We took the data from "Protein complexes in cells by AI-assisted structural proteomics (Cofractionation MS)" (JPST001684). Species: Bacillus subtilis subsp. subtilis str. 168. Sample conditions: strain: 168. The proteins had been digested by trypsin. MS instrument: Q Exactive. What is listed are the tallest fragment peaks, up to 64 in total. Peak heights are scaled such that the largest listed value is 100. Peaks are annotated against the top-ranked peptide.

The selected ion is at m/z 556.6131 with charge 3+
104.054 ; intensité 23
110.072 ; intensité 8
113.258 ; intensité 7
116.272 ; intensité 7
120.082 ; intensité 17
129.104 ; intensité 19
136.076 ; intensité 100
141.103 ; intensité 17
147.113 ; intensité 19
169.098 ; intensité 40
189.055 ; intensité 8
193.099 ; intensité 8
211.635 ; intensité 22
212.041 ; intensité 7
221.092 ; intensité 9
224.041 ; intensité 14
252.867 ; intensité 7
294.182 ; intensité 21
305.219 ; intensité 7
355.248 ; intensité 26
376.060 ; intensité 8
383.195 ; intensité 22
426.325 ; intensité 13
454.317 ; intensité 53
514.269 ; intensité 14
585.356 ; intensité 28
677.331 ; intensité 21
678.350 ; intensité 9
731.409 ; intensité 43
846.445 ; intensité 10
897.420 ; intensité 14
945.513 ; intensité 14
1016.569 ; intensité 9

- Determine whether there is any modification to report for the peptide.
  No.

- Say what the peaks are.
  y1 +K at 147.113, y2 +F at 294.182, y4 +GY at 514.269, y5 +Y at 677.331, y7 +GY at 897.420, b3 +RVV at 355.248, b4 +V at 454.317, b5 +M at 585.356, y1-H2O at 129.104, int GY-CO at 193.099, int GY at 221.092, imm(M) at 104.054, imm(F) at 120.082, imm(Y) at 136.076

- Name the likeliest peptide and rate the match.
    RVVVMADGYYGYFK, probability 0.99